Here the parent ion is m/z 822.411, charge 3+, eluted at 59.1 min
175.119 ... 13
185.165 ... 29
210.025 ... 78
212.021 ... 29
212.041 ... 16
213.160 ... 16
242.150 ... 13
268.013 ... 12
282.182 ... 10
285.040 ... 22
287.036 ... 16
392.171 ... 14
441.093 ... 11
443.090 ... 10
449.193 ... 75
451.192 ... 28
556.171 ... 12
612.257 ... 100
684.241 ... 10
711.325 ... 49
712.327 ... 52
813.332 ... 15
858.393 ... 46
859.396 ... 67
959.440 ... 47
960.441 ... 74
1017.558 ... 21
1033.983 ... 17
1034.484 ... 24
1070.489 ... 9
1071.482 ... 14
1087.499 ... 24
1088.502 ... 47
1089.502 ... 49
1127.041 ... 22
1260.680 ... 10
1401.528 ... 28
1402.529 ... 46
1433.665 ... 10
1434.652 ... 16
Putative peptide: IVSVSSTASLFALHDHAAYC[Carbamidomethyl]TSK [weak]
Measured neutral mass: 2464.211 Da
Interpreted peaks: y19++ 1033.983 | y21++ 1127.041 | b2 213.160 | y6-H2O 711.325 | y7-NH3++ 392.171 | b3-H2O 282.182 | a2 185.165 | y19++ M+1 1034.484

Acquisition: This one is from Ectocarpus siliculosus. Histones acid-extracted from isolated nuclei, TCA-precipitated, separated on 14% SDS-PAGE; bands excised and digested with trypsin/LysC (or chymotrypsin, ArgC, elastase); nanoLC-MS/MS on Q Exactive HF-X or TripleTOF 6600, Mascot search. Experimental condition: strain: Ec32; material: histones from isolated nuclei; extract: acid-extracted histones, SDS-PAGE gel band, protease digest. Peptides were produced with trypsin as the protease. The fragmentation method was HCD, and the measurements were made on Q Exactive HF-X.